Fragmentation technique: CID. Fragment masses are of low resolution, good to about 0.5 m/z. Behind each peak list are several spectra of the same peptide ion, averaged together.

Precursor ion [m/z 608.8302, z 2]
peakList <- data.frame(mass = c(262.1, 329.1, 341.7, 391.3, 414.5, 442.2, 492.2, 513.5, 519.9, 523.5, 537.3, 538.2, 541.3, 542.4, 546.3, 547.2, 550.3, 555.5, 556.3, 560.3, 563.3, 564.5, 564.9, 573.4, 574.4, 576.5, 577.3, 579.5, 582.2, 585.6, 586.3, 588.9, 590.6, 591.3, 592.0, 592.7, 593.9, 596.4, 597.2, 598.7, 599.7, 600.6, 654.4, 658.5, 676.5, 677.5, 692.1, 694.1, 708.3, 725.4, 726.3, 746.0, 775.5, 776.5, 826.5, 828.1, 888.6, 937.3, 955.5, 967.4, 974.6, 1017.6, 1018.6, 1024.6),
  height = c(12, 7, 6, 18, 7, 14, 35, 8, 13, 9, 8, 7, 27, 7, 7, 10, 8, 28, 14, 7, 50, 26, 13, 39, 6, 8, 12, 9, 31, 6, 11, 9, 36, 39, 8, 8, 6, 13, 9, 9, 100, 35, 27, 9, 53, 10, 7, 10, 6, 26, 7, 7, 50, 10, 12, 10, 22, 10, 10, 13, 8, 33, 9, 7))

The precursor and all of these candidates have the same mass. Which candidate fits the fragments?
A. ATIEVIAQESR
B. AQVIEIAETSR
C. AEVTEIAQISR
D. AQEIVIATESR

Selected: D, AQEIVIATESR.

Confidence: 99%
Assigned peaks: 262.1 [y2], 329.1 [b3], 391.3 [y3], 442.2 [b4], 492.2 [y4], 541.3 [b5], 542.4 [b5 13C], 546.3 [y5-NH3], 563.3 [y5], 573.4 [y10 2+], 599.7 [prec-H2O 2+], 654.4 [b6], 676.5 [y6], 677.5 [y6 13C], 725.4 [b7], 726.3 [b7 13C], 775.5 [y7], 776.5 [y7 13C], 826.5 [b8], 888.6 [y8], 955.5 [b9], 1017.6 [y9], 1018.6 [y9 13C], 1024.6 [b10-H2O]